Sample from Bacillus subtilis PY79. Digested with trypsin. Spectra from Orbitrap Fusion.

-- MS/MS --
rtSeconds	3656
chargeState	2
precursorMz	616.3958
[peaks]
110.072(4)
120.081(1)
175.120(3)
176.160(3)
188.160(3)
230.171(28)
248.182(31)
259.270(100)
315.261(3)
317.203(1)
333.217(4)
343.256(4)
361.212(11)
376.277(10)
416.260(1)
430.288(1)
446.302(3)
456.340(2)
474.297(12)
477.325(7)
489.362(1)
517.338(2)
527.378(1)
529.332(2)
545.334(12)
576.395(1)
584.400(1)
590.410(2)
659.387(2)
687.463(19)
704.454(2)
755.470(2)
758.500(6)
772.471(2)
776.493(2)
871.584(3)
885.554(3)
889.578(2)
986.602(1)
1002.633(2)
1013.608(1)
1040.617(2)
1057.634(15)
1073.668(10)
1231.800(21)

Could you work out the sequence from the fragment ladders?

The precursor sits at m/z 616.3958 with charge 2+, so the neutral mass is 1230.777 Da.

y series, reading in from the C-terminus, initial value water plus a proton (19.018):
y1 376.277: +357.259 = K(+229.16)
y2 477.325: +101.048 = T
y3 590.410: +113.085 = L/I
y4 687.463: +97.053 = P
y5 758.500: +71.037 = A
y6 871.584: +113.084 = L/I
From the end of the y ladder to the whole peptide (MH+): 360.20 = M with the terminal +229.16

b-ion ladder, read starting at the N-terminus, from a single proton (1.007):
b1 361.212: +360.205 = M with the terminal +229.16
b2 474.297: +113.085 = L/I
b3 545.334: +71.037 = A
b5 755.470: +210.136 = a gap (could be L/I + P, in either order)
Subtract the last b ion from the whole peptide (MH+, less water): 458.30 = a gap (could be K(+229.16) + T, in either order)

Spectrum assigned to [TMT6plex]-MLAPLTK[TMT6plex] (calc. 1230.778 Da). Caveat: nothing in these steps tells L from I.

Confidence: 99%
Ions assigned: y1 376.277, y2 477.325, y3 590.410, y4 687.463, y5 758.500, y6 871.584, b1 361.212, b2 474.297, b3 545.334, b5 755.470, a1 333.217, a2 446.302, a3 517.338, tag ion 230.171
Another precursor seems to contribute: [TMT6plex]-LLAGASLK[TMT6plex], 2+, precursor 615.91. Ions: b2 456.340, y2 489.362, b3 527.378, y3 576.395, b4 584.400, y5 704.454